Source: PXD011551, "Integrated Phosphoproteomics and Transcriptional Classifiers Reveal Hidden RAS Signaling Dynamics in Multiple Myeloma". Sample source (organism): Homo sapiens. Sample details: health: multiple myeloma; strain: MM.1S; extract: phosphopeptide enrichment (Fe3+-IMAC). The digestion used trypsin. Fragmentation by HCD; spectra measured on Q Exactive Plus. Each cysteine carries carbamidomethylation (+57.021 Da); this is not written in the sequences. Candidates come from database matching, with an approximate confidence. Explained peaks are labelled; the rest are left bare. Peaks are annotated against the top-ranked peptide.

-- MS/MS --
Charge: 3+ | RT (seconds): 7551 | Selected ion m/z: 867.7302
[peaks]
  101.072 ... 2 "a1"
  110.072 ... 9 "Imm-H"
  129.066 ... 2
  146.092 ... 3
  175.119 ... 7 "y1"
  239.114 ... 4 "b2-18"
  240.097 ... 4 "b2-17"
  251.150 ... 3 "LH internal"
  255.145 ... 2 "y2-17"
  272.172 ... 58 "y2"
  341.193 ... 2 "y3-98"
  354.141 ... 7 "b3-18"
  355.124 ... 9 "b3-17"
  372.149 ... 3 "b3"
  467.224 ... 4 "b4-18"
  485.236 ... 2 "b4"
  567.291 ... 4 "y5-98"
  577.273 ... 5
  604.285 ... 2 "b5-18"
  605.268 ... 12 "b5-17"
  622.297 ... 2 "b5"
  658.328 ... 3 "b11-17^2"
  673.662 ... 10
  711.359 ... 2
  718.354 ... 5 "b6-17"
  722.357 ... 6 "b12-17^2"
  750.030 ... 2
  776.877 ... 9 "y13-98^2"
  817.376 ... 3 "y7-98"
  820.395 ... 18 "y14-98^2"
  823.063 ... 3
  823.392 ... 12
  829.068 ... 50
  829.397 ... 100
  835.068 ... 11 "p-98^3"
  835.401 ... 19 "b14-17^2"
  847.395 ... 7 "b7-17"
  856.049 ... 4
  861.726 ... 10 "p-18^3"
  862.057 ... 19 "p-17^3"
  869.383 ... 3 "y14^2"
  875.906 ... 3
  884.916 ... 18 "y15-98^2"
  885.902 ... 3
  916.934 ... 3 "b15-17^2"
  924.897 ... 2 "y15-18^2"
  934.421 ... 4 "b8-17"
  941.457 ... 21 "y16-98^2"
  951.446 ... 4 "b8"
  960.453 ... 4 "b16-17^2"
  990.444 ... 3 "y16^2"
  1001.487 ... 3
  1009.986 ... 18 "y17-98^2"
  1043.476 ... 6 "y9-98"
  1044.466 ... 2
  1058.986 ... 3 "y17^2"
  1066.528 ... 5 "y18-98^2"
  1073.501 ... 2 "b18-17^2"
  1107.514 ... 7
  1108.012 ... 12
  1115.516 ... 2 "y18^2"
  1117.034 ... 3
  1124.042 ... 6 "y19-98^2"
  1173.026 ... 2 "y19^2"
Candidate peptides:
1) QQDLHLESPQRQPEYSPES[Phospho]PR, 0.95
Modifications: phosphorylation on S19
Elemental formula: C107H166N33O41P
Explained intensity: 61%
Backbone bonds with an ion: 8 of 20
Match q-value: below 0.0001
Species: Homo sapiens